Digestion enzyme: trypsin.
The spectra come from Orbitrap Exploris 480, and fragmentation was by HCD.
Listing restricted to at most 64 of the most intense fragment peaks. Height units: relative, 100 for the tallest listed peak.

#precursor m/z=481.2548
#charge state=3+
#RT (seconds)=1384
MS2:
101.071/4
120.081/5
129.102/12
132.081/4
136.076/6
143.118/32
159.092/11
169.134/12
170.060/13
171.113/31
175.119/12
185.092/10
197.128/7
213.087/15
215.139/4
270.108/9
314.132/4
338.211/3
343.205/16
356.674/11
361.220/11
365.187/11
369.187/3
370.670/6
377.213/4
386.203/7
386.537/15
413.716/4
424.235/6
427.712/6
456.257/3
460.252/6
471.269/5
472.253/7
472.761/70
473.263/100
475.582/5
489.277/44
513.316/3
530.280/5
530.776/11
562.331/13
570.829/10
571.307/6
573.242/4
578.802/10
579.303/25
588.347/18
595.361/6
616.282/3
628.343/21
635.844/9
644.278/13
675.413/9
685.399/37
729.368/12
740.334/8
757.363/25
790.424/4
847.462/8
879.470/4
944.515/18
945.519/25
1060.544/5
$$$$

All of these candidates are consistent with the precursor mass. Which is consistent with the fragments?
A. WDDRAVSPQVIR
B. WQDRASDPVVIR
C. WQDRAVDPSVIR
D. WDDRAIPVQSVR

D (WDDRAIPVQSVR). Series b and y, matched ions: 6 for A, 2 for B, 2 for C and 13 for D.

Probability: 99%
Fragment assignments:
175.119,y1+
361.220,y3+
489.277,y4+
588.347,y5+
685.399,y6+
343.205,y6++
513.316,y9++
570.829,y10++
628.343,y11++
573.242,b4+
644.278,b5+
757.363,b6+
427.712,b7++
471.269,y4-H2O+
472.253,y4-NH3+
314.132,b5-NH3++
740.334,b6-NH3+
370.670,b6-NH3++
616.282,a5+
729.368,a6+
475.582,prec-NH3+++
456.257,internal-DRAI
101.071,Q immonium
159.092,W immonium
Apparently also in the isolation window: AVLPDPGDLGKTTR/3 at m/z 480.60, with b2+ 171.113, y3+ 377.213, y5+ 562.331, y6+ 675.413, y8+ 847.462, y9+ 944.515